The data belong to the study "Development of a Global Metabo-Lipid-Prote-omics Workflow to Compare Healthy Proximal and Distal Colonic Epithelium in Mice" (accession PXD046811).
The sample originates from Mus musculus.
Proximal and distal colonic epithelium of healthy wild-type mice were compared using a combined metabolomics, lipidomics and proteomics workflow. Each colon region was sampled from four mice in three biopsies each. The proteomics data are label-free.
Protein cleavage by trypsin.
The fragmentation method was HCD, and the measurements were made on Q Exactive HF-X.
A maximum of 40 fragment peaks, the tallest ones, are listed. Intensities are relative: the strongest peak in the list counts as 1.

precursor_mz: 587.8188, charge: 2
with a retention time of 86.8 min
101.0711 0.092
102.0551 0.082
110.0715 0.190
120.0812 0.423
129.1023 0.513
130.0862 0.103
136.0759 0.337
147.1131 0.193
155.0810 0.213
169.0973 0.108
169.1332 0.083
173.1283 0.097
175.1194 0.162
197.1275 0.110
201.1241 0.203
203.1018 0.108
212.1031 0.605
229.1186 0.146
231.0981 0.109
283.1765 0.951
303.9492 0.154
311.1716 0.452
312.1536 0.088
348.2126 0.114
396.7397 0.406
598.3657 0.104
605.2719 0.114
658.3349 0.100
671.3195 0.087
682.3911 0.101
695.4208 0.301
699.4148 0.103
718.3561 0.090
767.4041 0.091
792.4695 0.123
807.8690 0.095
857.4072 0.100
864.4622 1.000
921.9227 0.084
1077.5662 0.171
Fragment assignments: 864.4622 is y7; 283.1765 is a4; 212.1031 is b3; 129.1023 is y1-H2O; 311.1716 is b4; 136.0759 is imm Y; 155.0810 is b2; 147.1131 is y1; 1077.5662 is y10; 605.2719 is internal-PWSAY; 130.0862 is y1-NH3; 767.4041 is y6; 718.3561 is internal-PWSAYL
First choice: PGGVPWSAYLK
Assignment confidence: 0.99
Formula: C57H83N13O14; Calculated mass: 1173.6182 Da; Precursor error: +4.1 ppm; Bond coverage: 6 of 10; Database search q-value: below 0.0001; Protein's organism: Mus musculus; Measured neutral mass: 1173.623 Da; Order not shown by the fragments: W6-L10